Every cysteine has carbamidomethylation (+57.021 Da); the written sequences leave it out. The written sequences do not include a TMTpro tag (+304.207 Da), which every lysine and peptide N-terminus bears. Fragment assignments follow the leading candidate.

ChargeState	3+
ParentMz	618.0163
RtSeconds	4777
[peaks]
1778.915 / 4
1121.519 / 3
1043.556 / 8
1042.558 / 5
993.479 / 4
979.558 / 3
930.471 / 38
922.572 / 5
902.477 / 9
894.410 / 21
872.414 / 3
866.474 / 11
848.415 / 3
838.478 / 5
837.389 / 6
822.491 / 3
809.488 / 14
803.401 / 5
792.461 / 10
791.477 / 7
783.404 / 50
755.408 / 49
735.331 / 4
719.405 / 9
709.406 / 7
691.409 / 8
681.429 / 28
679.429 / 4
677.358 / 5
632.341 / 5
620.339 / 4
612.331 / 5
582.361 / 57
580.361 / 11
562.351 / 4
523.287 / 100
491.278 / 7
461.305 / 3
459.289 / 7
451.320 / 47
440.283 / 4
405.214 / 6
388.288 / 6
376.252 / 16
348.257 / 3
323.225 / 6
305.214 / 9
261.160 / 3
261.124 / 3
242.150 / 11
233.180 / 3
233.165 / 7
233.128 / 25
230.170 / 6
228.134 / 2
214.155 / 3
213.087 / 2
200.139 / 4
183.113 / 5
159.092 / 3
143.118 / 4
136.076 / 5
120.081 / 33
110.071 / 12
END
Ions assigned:
  451.320 y1+ +K
  582.361 y2+ +M
  681.429 y3+ +V
  809.488 y4+ +Q
  922.572 y5+ +I
  376.252 b1+ +A
  523.287 b2+ +M(+15.99)
  620.339 b3+ +P
  783.404 b4+ +Y
  930.471 b5+ +F
  1043.556 b6+ +I
  791.477 y4-H2O+
  792.461 y4-NH3+
  459.289 b2-CH4SO+
  719.405 b4-CH4SO+
  866.474 b5-CH4SO+
  979.558 b6-CH4SO+
  348.257 a1+
  755.408 a4+
  902.477 a5+
  200.139 int(QV-CO)
  214.155 int(IQ-CO)
  228.134 int(QV)
  233.128 int(PY-CO)
  233.165 int(FI-CO)
  242.150 int(IQ)
  261.124 int(PY)
  261.160 int(FI)
  120.081 immonium F
  136.076 immonium Y
  305.214 cleaved tag
ID: AM(+15.99)PYFIQVMK
Certainty: near certain, 99%
Precursor mass error: -0.7 ppm
Intensity explained: 76%
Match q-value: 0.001
Protein match: Clathrin heavy chain 1 (Cltc, P11442)
Location: 1595-1604
Observed mass: 1851.027 Da
Termini: one end was not made by the enzyme
Order taken from the database: none

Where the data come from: The sample material stems from Rattus norvegicus. Conditions of this sample: material: hippocampus; time: young adult (8 weeks old at start); tmt mix: ethanol gavage and water gavage rats; fraction: 18. Digested with trypsin. Source instrument: Q Exactive HF.